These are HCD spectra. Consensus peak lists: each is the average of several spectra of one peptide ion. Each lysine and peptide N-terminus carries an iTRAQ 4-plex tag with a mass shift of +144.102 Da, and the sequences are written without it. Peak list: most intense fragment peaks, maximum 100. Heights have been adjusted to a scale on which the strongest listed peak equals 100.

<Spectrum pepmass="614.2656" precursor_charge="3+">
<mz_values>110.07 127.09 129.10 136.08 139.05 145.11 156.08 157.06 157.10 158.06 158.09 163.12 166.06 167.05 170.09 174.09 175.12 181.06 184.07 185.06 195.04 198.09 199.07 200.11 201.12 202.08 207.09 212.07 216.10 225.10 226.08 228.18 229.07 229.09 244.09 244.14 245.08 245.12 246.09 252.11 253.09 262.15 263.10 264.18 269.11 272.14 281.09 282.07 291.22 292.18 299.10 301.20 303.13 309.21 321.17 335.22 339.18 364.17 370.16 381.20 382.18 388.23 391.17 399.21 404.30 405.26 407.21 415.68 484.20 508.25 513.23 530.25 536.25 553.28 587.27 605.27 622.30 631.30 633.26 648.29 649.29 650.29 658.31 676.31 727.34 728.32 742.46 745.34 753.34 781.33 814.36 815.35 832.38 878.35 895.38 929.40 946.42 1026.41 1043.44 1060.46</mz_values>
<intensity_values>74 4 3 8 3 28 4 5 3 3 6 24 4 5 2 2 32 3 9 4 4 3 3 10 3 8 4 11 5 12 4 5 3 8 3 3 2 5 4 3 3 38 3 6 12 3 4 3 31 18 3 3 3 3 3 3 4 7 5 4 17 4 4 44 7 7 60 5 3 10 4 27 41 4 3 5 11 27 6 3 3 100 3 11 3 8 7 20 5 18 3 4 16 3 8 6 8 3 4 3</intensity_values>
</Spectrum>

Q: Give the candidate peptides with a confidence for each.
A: FDENMNNSNTMHSR
Assignment confidence: 99%
Close rivals: -

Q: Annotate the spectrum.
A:
175.12,y1
262.15,y2
399.21,y3
200.11,y3^2+
530.25,y4
631.30,y5
745.34,y6
832.38,y7
946.42,y8
1060.46,y9
292.18,b1
407.21,b2
536.25,b3
650.29,b4
781.33,b5
895.38,b6
158.09,y1-17
244.14,y2-18
245.12,y2-17
381.20,y3-18
382.18,y3-17
513.23,y4-17
727.34,y6-18
728.32,y6-17
364.17,y6-18^2+
814.36,y7-18
815.35,y7-17
929.40,y8-17
1043.44,y9-17
633.26,b4-17
878.35,b6-17
264.18,a1
508.25,a3
622.30,a4
753.34,a5
174.09,int. NS-28
184.07,int. NS-18
198.09,int. NT-18
202.08,int. NS
207.09,int. HS-18
216.10,int. NT
225.10,int. HS
226.08,int. EN-18
229.09,int. NN
244.09,int. EN
245.08,int. DE
246.09,int. NM
269.11,int. MH
303.13,int. SNT
370.16,int. TMH
484.20,int. NTMH
110.07,imm. H
145.11,whole tag

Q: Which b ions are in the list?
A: b1, b2, b3, b4, b5 and b6.